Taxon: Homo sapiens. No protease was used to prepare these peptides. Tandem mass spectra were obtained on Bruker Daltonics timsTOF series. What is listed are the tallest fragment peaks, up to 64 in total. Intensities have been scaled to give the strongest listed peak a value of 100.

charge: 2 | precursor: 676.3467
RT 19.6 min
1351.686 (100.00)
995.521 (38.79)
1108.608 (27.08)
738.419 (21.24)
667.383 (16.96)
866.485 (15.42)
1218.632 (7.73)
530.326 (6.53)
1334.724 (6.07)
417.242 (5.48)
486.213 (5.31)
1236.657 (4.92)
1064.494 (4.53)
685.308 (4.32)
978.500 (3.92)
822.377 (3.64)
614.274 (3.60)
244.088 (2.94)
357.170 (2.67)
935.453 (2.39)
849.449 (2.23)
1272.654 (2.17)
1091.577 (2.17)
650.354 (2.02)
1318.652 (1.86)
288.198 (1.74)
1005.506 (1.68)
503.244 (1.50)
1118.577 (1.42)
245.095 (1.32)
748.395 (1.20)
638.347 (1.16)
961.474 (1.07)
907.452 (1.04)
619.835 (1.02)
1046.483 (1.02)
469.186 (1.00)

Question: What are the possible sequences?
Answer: DQIEQAHLELR, confident

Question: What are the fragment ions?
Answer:
- 244.09: b2
- 288.20: y2
- 357.17: b3
- 417.24: y3
- 469.19: b4-NH3
- 486.21: b4
- 530.33: y4
- 614.27: b5
- 650.35: y5-NH3
- 667.38: y5
- 685.31: b6
- 738.42: y6
- 822.38: b7
- 849.45: y7-NH3
- 866.49: y7
- 907.45: a8
- 935.45: b8
- 978.50: y8-NH3
- 995.52: y8
- 1046.48: b9-H2O
- 1064.49: b9
- 1091.58: y9-NH3
- 1108.61: y9
- 1218.63: y10-H2O
- 1236.66: y10
- 1351.69: prec

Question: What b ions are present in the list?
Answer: b2, b3, b4, b5, b6, b7, b8 and b9.

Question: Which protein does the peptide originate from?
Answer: Cell division cycle 5-like protein (CDC5L, Q99459), residues 740 to 750.